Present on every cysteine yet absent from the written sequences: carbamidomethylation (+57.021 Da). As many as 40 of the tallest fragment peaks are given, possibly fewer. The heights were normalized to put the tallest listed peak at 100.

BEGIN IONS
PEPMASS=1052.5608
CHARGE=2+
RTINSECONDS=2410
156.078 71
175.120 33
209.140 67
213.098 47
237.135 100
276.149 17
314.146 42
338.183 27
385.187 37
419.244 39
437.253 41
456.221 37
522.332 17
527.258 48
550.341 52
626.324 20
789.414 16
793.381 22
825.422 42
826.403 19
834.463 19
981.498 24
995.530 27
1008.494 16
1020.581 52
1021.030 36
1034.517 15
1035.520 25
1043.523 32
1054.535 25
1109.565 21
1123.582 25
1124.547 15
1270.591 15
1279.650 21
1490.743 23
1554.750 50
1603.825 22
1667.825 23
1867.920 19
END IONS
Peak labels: 156.078 y1, 213.098 y2, 314.146 y3, 385.187 y4, 456.221 y5, 527.258 y6, 626.324 y7, 825.422 y9, 995.530 y11, 1123.582 y13, 1554.750 y18, 1667.825 y19, 237.135 b2, 338.183 b3, 437.253 b4, 550.341 b5, 1109.565 b12, 789.414 b17²⁺, 419.244 b4-H2O, 209.140 a2
Possible peptides:
* HVTVIGGGLM[Oxidation]GAGIAQVAAATGH - confident
Monoisotopic mass: 2103.0895 Da; Mass error: +8.3 ppm; Intensity explained: 64%; Cleavages seen: 14 of 22; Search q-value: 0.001; Neutral mass: 2103.107 Da; Specificity: one end was not made by the enzyme

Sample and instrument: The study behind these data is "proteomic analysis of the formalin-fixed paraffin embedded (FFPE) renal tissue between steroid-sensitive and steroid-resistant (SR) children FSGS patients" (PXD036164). Species of origin: Homo sapiens. Recorded for this sample: material: kidney biopsy, formalin-fixed paraffin-embedded; clinical group: focal segmental glomerulosclerosis (children). The peptides come from proteins digested with trypsin. The instrument in this experiment was Q Exactive HF; ions were fragmented by HCD.